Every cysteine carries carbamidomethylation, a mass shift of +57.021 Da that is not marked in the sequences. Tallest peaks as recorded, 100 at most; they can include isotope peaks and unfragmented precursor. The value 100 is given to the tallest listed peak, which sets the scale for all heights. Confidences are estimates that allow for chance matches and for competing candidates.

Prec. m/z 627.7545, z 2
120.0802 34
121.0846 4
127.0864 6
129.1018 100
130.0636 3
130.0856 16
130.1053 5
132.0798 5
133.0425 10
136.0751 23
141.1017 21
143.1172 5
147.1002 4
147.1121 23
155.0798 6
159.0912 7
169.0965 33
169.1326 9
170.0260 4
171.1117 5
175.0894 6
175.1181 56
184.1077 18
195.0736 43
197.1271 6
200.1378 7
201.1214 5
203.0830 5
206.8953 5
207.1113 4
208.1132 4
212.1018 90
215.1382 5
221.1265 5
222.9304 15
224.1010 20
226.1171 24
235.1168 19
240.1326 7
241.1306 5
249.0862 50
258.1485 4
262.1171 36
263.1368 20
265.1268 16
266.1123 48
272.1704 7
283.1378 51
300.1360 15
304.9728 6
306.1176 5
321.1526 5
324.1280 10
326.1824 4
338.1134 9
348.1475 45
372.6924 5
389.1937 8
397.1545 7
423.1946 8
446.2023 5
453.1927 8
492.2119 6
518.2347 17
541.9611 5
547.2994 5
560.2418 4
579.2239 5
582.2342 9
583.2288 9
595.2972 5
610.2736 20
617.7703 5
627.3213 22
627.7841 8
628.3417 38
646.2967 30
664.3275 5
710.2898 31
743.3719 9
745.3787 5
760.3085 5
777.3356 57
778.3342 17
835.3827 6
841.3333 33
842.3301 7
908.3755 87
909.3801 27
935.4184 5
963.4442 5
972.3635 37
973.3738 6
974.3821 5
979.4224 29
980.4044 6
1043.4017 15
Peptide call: NPAMMQEM[+15.9949]MR (50%); alternatively NPAMMQEMM[+15.9949]R (45%)
The peaks do not settle the modification site.
Fragment assignments (top candidate):
y1+: 175.1181
a2+: 184.1077
b2-NH3+: 195.0736
b2+: 212.1018
b3-H2O+: 265.1268
b3-NH3+: 266.1123
b3+: 283.1378
internal PAM: 300.1360
y3-CH4SO+: 389.1937
b4-NH3+: 397.1545
y3+: 453.1927
y4-CH4SO+: 518.2347
y4+: 582.2342
y5-CH4SO+: 646.2967
y5+: 710.2898
y6-CH4SO+: 777.3356
y6-CH4SO+ iso1: 778.3342
y6+: 841.3333
y6+ iso1: 842.3301
y7-CH4SO+: 908.3755
y7-CH4SO+ iso1: 909.3801
y7+: 972.3635
y7+ iso1: 973.3738
y7+ iso2: 974.3821
y8+: 1043.4017

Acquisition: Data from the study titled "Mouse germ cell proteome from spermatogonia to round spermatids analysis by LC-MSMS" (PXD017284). The sample under study is from Mus musculus. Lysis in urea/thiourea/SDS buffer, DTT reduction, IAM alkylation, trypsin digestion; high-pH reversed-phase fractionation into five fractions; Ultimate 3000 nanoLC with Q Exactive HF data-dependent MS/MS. The protease used was trypsin. The measurements used Q Exactive HF as the mass spectrometer and HCD for fragmentation.